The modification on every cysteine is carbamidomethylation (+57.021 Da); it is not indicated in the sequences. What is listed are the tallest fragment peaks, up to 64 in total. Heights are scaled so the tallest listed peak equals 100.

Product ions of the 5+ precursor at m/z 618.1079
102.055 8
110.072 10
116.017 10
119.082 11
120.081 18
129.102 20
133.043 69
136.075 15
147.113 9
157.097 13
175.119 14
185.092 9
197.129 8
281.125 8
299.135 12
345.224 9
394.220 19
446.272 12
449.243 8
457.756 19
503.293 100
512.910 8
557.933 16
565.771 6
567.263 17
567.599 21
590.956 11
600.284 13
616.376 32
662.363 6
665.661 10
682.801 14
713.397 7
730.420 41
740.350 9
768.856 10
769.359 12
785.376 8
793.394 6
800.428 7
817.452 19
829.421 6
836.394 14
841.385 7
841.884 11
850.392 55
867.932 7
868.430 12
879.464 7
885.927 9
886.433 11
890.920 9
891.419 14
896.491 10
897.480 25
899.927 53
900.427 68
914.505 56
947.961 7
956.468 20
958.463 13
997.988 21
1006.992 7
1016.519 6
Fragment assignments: 175.119 = y1 +R, 345.224 = y3 +GL, 446.272 = y4 +T, 503.293 = y5 +G, 616.376 = y6 +L, 730.420 = y7 +N, 817.452 = y8 +S, 914.505 = y9 +P, 457.756 = y9^2, 394.220 = b4, 785.376 = b7 +PFM[Oxidation], 740.350 = b12^2, 768.856 = b13^2 +G, 512.910 = b13^3, 850.392 = b14^2 +Y, 567.263 = b14^3, 899.927 = b15^2 +V, 600.284 = b15^3, 956.468 = b16^2 +L, 1006.992 = b17^2 +T, 713.397 = y7-NH3, 800.428 = y8-NH3, 896.491 = y9-H2O, 897.480 = y9-NH3, 449.243 = y9-NH3^2, 120.081 = b3-H2O^2, 841.385 = b14-H2O^2, 841.884 = b14-NH3^2, 890.920 = b15-H2O^2, 891.419 = b15-NH3^2, 947.961 = b16-NH3^2, 997.988 = b17-H2O^2, 157.097 = int. PS-CO, 185.092 = int. PS, 281.125 = int. PSN-H2O, 299.135 = int. PSN, 110.072 = imm(H), 133.043 = imm(C(cam)), 136.075 = imm(Y), 567.599 = b14^3 isotope, 769.359 = b13^2 isotope, 900.427 = b15^2 isotope
Leading candidate: KAGHPFM[Oxidation]W[Oxidation]NQHLGYVLTCPSNLGTGLR
Confidence in the match: low, 60%
Lower-ranked matches: -
Neutral mass: 3085.503 Da

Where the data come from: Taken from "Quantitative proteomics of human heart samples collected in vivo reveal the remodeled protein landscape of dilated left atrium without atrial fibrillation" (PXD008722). Sample from Homo sapiens. Deep label-free proteomics of cardiac biopsies taken during mitral valve surgery from patients with mitral valve regurgitation and dilated left atrium but no atrial fibrillation, comparing right atrium, left atrium and left ventricle. These runs cover only right atrial biopsies from three individuals, each pre-fractionated into 12 high-pH fractions. Recorded for this sample: material: right atrium biopsy; clinical group: mitral valve regurgitation; fraction: 7. Cleavage enzyme: trypsin. For these measurements the instrument was Q Exactive and fragmentation was done by HCD.